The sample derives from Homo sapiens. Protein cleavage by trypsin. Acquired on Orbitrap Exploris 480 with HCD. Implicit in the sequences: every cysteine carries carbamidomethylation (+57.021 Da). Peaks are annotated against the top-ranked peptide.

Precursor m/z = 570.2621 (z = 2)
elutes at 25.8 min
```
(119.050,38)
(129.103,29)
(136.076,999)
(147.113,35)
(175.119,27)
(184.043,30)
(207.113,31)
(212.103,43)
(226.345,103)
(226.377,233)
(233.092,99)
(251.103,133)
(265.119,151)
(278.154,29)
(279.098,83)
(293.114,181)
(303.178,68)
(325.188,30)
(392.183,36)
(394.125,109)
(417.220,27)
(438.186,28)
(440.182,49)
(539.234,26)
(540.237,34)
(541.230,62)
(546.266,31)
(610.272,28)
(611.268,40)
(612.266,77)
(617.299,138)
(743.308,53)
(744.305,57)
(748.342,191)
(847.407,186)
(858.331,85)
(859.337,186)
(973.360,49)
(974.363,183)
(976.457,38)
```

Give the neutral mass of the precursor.
Neutral mass = 2 × (m/z − 1.00728) = 1138.510 Da.

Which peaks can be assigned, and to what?
136.076: Y immonium
175.119: y1
265.119: a2
293.114: b2
392.183: b3
417.220: y3
546.266: y4
617.299: y5
748.342: y6
847.407: y7
976.457: y8

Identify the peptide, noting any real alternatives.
{"YEVMAEQNR": 0.99}

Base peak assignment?
What appears at m/z 136.076 is Y immonium, namely the immonium ion of tyrosine.

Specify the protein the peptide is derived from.
Keratin, type I cytoskeletal 19 (KRT19, P08727), residues 256 to 264.

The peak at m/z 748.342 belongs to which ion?
It is y6 at m/z 748.342: the last 6 residues (MAEQNR), charge 1+.

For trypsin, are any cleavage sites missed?
None present.